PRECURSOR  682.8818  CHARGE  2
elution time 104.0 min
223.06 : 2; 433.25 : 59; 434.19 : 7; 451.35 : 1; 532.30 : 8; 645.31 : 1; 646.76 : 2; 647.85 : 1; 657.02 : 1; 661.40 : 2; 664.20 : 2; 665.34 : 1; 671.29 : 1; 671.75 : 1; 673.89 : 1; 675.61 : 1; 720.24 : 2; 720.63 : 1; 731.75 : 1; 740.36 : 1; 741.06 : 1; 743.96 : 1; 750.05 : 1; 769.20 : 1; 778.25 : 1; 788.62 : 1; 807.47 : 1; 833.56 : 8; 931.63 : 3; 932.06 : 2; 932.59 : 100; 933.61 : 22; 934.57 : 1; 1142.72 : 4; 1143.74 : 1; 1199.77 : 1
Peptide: (tmtpro)-TAGWIVPIGM(ox) (near certain)
PTMs: a TMTpro tag on the N-terminus and oxidation on M10
Mass error: -0.3 ppm
Matched intensity: 86%
Bond coverage: 4 of 9
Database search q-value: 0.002
Measured neutral mass: 1363.749 Da
Cleavage: one end was not made by the enzyme
Order not fixed by the main ion series: T1-I5, P7-I8
Assignments: y_2 = 223.06; y_4 = 433.25; y_4 13C = 434.19; y_5 = 532.30; b_5 = 833.56; b_6 = 932.59; b_6 13C = 933.61; b_8 = 1142.72; b_8 13C = 1143.74; b_9 = 1199.77

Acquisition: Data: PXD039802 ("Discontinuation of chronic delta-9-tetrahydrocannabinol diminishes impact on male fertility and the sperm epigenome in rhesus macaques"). The sample is from Macaca mulatta. Sample details: run type: fraction series; material: seminal fluid; mixed conditions: pre-THC, moderate THC, heavy THC and post-discontinuation samples plus pooled reference. Peptides were produced with trypsin as the protease. MS used: Orbitrap Fusion. Fragment masses are of low resolution, good to about 0.5 m/z.